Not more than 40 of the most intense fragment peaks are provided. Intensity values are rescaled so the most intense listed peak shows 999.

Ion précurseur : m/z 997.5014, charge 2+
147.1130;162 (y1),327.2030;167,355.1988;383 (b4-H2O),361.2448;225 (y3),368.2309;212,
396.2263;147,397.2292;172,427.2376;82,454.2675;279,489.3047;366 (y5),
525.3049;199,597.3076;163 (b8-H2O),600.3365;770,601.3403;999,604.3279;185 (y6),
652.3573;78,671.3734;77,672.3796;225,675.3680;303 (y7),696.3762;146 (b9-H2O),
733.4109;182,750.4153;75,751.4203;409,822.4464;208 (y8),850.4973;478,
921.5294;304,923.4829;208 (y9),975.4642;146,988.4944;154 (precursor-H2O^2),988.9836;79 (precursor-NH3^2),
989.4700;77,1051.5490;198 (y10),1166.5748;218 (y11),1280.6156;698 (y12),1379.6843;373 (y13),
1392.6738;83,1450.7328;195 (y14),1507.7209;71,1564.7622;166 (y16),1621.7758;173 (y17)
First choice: LGTTGGGAVNDQTFADGATLK, 99%
Modifications: none | Molecular formula: C84H136N24O32 | Precursor error: +6.5 ppm | Intensity explained: 47% | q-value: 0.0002 | Source protein: UNC-45/Cro1/She4 central domain-containing protein (NEMVEDRAFT_v1g245134, A7SGJ7) | Position in protein: 613-633

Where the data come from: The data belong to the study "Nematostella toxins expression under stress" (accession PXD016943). Source species: Nematostella vectensis. Sample details: material: whole polyps (3 females pooled); strain: North Carolina population; treatment: control (20 °C, normal conditions). Enzyme: trypsin. MS2 spectra: HCD, acquired on Q Exactive.